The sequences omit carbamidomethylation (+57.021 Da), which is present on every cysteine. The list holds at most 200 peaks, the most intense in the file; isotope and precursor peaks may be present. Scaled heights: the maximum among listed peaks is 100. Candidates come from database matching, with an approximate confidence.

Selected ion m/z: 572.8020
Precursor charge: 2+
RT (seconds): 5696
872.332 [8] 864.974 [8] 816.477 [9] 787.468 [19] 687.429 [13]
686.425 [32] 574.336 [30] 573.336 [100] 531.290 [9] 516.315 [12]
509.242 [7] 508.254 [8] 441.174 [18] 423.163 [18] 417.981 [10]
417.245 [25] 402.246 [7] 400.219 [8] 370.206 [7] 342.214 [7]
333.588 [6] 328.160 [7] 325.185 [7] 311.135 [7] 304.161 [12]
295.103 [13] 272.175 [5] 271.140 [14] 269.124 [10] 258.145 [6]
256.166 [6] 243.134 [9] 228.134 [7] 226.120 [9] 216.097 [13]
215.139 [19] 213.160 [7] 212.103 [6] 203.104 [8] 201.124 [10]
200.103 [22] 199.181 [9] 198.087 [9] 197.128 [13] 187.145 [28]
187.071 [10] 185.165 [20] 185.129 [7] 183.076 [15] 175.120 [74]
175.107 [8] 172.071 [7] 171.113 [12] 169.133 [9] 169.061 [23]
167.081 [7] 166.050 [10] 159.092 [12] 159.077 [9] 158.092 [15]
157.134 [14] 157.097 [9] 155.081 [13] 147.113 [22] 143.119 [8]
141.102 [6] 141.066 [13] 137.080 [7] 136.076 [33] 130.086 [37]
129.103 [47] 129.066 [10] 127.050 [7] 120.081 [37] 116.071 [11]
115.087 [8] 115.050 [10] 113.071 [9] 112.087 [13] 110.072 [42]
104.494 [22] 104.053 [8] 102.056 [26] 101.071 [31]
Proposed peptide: EGGNTLGVIER, secure
Chemical formula: C47H81N15O18
Calculated monoisotopic mass: 1143.5884 Da
Intensity explained: 25%
Backbone bonds with an ion: 7 of 10
Protein match: Triosephosphate isomerase (tpiA, Q7WCQ5)
Organism: Bordetella bronchiseptica
Order not fixed by the main ion series: E1-G2, G3-N4, L6-G7
Interpreted peaks: 175.120 = y(1), 304.161 = y(2), 417.245 = y(3), 516.315 = y(4), 686.425 = y(6), 787.468 = y(7), 187.071 = b(2), 158.092 = y(1)-NH3, 400.219 = y(3)-NH3, 169.061 = b(2)-H2O, 441.174 = b(5)-H2O, 102.056 = a(1), 159.077 = a(2), 216.097 = a(3), 112.087 = imm R-NH3, 687.429 = y(6) isotope

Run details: The biological material was derived from Bordetella bronchiseptica. Sample conditions: material: cells; medium: Stainer-Scholte medium. Proteins were proteolysed with trypsin. The measurements were made on Q Exactive.